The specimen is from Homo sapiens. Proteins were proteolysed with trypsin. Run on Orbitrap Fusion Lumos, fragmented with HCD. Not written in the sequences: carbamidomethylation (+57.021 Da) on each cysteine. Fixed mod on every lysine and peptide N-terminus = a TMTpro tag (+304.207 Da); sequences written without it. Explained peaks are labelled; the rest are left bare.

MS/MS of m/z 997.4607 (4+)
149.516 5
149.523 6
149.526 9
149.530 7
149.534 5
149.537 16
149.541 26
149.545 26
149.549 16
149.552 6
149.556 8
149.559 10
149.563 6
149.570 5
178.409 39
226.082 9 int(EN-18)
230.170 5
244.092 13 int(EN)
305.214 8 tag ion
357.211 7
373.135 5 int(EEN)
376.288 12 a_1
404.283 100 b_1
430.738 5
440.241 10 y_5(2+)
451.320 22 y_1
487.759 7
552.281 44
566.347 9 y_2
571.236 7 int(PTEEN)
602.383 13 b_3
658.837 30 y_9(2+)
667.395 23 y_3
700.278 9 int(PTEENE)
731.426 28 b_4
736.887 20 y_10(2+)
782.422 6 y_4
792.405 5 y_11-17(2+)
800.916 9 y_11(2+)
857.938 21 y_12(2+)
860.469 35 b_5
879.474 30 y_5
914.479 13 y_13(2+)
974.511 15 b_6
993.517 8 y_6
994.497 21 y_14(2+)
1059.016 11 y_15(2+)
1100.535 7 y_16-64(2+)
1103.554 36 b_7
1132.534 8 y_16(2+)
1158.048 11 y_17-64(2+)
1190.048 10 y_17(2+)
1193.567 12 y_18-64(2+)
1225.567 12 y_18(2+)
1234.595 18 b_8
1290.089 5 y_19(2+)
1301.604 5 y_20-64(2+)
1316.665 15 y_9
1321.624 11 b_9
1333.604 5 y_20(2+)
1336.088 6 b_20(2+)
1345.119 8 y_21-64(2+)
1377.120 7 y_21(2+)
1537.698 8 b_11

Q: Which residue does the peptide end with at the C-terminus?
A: Lysine, symbol K.

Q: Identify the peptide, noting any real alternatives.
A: VPTEENEMSSEADM[Oxidation]ECLNQRPPENPDTDK [99%]